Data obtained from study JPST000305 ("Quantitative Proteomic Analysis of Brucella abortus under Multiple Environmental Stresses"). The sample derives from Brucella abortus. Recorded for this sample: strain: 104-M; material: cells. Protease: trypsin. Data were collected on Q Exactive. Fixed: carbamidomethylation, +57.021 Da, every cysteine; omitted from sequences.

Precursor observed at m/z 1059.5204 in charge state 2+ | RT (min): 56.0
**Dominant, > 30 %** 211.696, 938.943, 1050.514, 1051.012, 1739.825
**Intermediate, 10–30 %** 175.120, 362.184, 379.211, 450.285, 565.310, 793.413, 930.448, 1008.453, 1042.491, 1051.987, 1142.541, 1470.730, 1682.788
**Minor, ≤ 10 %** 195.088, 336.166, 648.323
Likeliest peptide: QIHGPDGGTISFDLDDFKR
Match probability: 0.99
Elemental formula: C93H140N26O31
Theoretical neutral mass: 2117.0178 Da
Error: +4.0 ppm
Backbone bonds with an ion: 9 of 18
Protein: 3-isopropylmalate dehydratase small subunit (leuD, Q579A4)
Precursor neutral mass: 2117.026 Da
Residues the ladder does not order: Q1-I2, P5-D6, G7-I10, S11-D13, L14-D15, F17-K18
Ion assignments:
mz,ion
1051.01,prec-NH3++
938.94,y(17)++
1739.83,y(16)
1050.51,prec-H2O++
379.21,b(3)
1142.54,y(9)
1470.73,y(13)
1682.79,y(15)
565.31,y(4)
175.12,y(1)
793.41,y(6)
450.29,y(3)
362.18,b(3)-NH3
930.45,y(17)-NH3++
195.09,int HG